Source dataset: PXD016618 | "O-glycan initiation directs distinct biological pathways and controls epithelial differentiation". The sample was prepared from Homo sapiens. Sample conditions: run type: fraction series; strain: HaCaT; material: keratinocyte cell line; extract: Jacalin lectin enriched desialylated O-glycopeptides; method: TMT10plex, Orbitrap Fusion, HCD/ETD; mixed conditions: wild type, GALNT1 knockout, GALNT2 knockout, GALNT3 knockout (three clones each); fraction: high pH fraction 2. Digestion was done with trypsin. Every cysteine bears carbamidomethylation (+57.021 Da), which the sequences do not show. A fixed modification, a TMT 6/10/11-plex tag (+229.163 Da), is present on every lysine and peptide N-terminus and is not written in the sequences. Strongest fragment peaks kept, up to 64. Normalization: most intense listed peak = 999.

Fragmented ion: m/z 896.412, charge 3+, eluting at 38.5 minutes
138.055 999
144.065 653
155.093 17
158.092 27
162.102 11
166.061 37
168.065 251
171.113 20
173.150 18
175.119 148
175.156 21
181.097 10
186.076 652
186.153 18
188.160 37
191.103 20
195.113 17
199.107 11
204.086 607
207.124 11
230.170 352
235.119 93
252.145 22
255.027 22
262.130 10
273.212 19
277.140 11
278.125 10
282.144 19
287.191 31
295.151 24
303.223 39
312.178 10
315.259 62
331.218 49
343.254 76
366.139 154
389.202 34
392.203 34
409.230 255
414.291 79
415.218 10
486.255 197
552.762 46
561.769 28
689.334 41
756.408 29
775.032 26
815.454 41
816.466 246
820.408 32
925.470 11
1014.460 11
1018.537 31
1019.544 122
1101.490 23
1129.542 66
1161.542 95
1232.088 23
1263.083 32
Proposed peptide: LAM(+15.99)GSDSQSVSSSSTQDPHR with O-linked sugar of composition HexNAc1Hex1 (+365.132 Da); the site is not settled
Estimated confidence: strong
Observed mass: 2686.214 Da
Peaks accounted for:
y1	175.119
y2	312.178
y3	409.230
y9	1014.460
y10	1101.490
b1	343.254
b2	414.291
b6	820.408
y1-NH3	158.092
y2-NH3	295.151
y3-NH3	392.203
b6-CH4SO	756.408
a1	315.259
HexNAc fragment oxonium	138.055
HexNAc fragment oxonium	144.065
HexNAc-2H2O oxonium	168.065
HexNAc-H2O oxonium	186.076
HexNAc oxonium	204.086
HexHexNAc oxonium	366.139
Y0++	1161.542
Y1++	1263.083
internal PH-CO	207.124
internal PH	235.119
intact tag	230.170